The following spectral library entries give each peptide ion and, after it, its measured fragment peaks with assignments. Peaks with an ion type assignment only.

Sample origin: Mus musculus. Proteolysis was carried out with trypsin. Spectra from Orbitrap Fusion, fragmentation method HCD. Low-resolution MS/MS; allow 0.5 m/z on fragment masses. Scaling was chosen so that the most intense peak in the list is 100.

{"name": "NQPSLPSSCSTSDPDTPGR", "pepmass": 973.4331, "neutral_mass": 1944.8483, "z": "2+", "Mz": [175.0, 226.1, 243.1, 311.2, 329.2, 340.2, 409.2, 427.2, 430.3, 431.3, 512.3, 522.2, 540.3, 624.4, 642.3, 643.3, 704.1, 760.6, 844.4, 852.6, 945.5, 964.7, 1032.5, 1033.4, 1135.5, 1136.6, 1309.5, 1310.5, 1406.6, 1407.6, 1703.8], "h": [9, 29, 76, 7, 28, 8, 13, 8, 34, 8, 6, 27, 12, 4, 84, 25, 42, 17, 14, 94, 16, 13, 17, 7, 10, 7, 12, 4, 100, 75, 2], "ion": ["y1", "b2-NH3", "b2", "y3-H2O", "y3", "b3", "b4-H2O", "b4", "y4", "y4 isotope", "a5", "b5-H2O", "b5", "y6-H2O", "y6", "y6 isotope", "y14++", "y15++", "y8", "y17++", "y9", "precursor-H2O++", "y10", "y10 isotope", "y11", "y11 isotope", "y13", "y13 isotope", "y14", "y14 isotope", "y17"]}
Estimated confidence: secure

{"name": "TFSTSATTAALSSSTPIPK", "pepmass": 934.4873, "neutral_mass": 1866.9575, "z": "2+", "Mz": [129.2, 147.1, 221.2, 226.3, 244.2, 249.2, 318.2, 336.1, 357.3, 419.2, 454.3, 455.4, 506.2, 555.3, 577.3, 595.4, 642.4, 678.4, 696.5, 729.5, 730.5, 816.5, 817.5, 850.4, 929.6, 930.6, 1000.6, 1001.6, 1071.6, 1072.6, 1172.7, 1173.7, 1273.7, 1274.7, 1313.8, 1326.7, 1344.8, 1345.7, 1413.7, 1431.8, 1432.8, 1532.8, 1619.8, 1621.0], "h": [17, 8, 65, 16, 100, 44, 23, 15, 7, 18, 57, 15, 11, 18, 17, 9, 19, 11, 16, 30, 14, 67, 29, 9, 75, 31, 73, 43, 64, 43, 62, 48, 77, 60, 3, 6, 29, 24, 2, 17, 17, 3, 5, 4], "ion": ["y1-H2O", "y1", "a2", "y2-H2O", "y2", "b2", "b3-H2O", "b3", "y3", "b4-H2O", "y4", "y4 isotope", "b5-H2O", "y5", "b6-H2O", "b6", "y6", "b7-H2O", "b7", "y7", "y7 isotope", "y8", "y8 isotope", "b9-H2O", "y9", "y9 isotope", "y10", "y10 isotope", "y11", "y11 isotope", "y12", "y12 isotope", "y13", "y13 isotope", "b14", "y14-H2O", "y14", "y14 isotope", "y15-H2O", "y15", "y15 isotope", "y16", "y17", "y17 isotope"]}
Estimated confidence: secure

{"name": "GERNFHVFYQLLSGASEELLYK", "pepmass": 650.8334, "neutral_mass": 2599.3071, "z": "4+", "Mz": [129.2, 136.1, 147.2, 292.2, 310.3, 371.4, 421.0, 423.4, 494.5, 531.5, 575.9, 639.8, 665.4, 696.6, 741.4, 753.1, 787.5, 794.5, 816.1, 840.5, 841.4, 881.5, 882.5, 952.5, 953.5, 987.5, 988.5, 1009.6, 1010.6, 1078.6, 1096.6, 1097.6, 1150.5, 1151.6, 1209.7, 1210.7], "h": [10, 10, 11, 7, 19, 20, 29, 13, 47, 10, 36, 100, 15, 95, 11, 17, 10, 14, 12, 16, 8, 38, 19, 10, 7, 7, 5, 21, 11, 6, 48, 30, 6, 4, 4, 3], "ion": ["y1-H2O", "imm(Y)", "y1", "y2-H2O", "y2", "b6++", "b7++", "y3", "b8++", "b13+++", "b9++", "b10++", "y5", "b11++", "b6", "b12++", "b13-H2O++", "y6", "b14-H2O++", "b7", "b7 isotope", "y7", "y7 isotope", "y8", "y8 isotope", "b8", "b8 isotope", "y9", "y9 isotope", "y10-H2O", "y10", "y10 isotope", "b9", "b9 isotope", "y11", "y11 isotope"]}
Estimated confidence: secure

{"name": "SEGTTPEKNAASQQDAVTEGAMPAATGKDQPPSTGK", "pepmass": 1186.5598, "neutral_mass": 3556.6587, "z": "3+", "Mz": [129.1, 147.1, 199.2, 204.1, 256.0, 357.1, 458.3, 476.1, 489.2, 586.3, 587.3, 678.1, 697.4, 698.3, 714.4, 743.5, 772.9, 779.2, 807.5, 829.4, 858.0, 871.9, 922.4, 992.7, 1001.4, 1028.2, 1037.2, 1086.5, 1093.8, 1102.7, 1114.8, 1180.8, 1236.8, 1239.5, 1240.4, 1301.6, 1302.6, 1354.7, 1355.6, 1364.8, 1428.6, 1485.7, 1486.5, 1542.1, 1714.7, 1843.8, 1944.8], "h": [4, 2, 3, 8, 4, 5, 14, 13, 11, 54, 9, 100, 17, 8, 16, 23, 24, 20, 27, 12, 21, 25, 18, 13, 16, 41, 34, 19, 20, 26, 35, 82, 7, 9, 6, 6, 4, 79, 53, 11, 8, 7, 6, 6, 3, 1, 1], "ion": ["y1-H2O", "y1", "b2-H2O", "y2", "b3-H2O", "b4-H2O", "b5-H2O", "b5", "y5", "y6", "y6 isotope", "y14++", "y7-NH3", "y7-NH3 isotope", "y7", "y15++", "b15++", "y16++", "y17++", "y8", "b17++", "y18++", "y19++", "b20-H2O++", "b20++", "y31+++ or b21-H2O++", "b21++", "b11", "b22-H2O++", "b22++", "y34+++", "precursor-H2O+++", "y25++", "y13-H2O", "y13-H2O isotope", "b13", "b13 isotope", "y14", "y14 isotope", "y28++", "y29++", "y15", "y15 isotope", "y31++", "b17", "y19", "b19"]}
Estimated confidence: secure